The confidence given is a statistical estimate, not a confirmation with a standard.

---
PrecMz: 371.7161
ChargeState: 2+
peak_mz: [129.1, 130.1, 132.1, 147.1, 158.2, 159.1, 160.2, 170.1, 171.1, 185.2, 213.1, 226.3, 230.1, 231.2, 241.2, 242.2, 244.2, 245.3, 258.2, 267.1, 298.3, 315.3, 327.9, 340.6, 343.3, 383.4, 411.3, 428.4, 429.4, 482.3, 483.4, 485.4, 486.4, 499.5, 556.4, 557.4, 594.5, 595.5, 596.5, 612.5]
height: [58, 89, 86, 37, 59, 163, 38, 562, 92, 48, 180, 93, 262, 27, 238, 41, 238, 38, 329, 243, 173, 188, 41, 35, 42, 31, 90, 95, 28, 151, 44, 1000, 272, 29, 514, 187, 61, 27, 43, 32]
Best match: AWAAVPK, good or WAAAVPK, speculative
Mods: none | Matched intensity: 44% | Bond coverage: 4 of 6 | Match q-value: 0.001 | Neutral mass: 741.418 Da | Stretches of unproven order: A1-W2
Annotation (best match): {"y1+": 147.1, "y2+": 244.2, "y3+": 343.3, "y5+": 485.4, "b2+": 258.2, "b5+": 499.5, "b6+": 596.5, "y1-H2O+": 129.1, "y1-NH3+": 130.1, "y2-H2O+": 226.3, "a2+": 230.1, "imm W": 159.1, "y5+ 13C": 486.4}

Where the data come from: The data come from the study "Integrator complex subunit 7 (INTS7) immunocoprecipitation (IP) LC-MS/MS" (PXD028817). Organism(s): Mus musculus. Conditions of this sample: strain: C57BL/6; material: bone marrow mesenchymal stem cells; treatment: anti-INTS7 immunoprecipitation; medium: mouse BM-MSC complete medium; extract: anti-INTS7 immunoprecipitate, in-gel digest. The digest was prepared with trypsin. The peptides were measured on LTQ Orbitrap Velos. Fragment m/z values are accurate only to about 0.5.